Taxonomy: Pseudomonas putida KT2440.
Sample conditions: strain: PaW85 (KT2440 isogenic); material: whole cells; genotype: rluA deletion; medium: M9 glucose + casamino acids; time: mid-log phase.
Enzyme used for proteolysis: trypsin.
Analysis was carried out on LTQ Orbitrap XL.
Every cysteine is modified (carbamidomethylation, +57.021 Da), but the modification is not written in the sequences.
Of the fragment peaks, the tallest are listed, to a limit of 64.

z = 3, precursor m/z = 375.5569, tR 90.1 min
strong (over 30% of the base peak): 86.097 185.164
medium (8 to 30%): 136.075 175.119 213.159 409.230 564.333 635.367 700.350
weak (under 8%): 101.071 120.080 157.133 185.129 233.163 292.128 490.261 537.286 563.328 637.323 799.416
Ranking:
#1 LVIVYQPHR (prob. 0.99)
Molecular formula: C53H85N15O12 | Cleavages seen: 6 of 8 | Organism: Pseudomonas putida | Observed mass: 1123.649 Da
Fragment ions: L/I immonium = 86.10; Q immonium = 101.07; Y immonium = 136.08; y1 = 175.12; a2 = 185.16; b2 = 213.16; int(YQ) = 292.13; y3 = 409.23; y4 = 537.29; y5 = 700.35; y6 = 799.42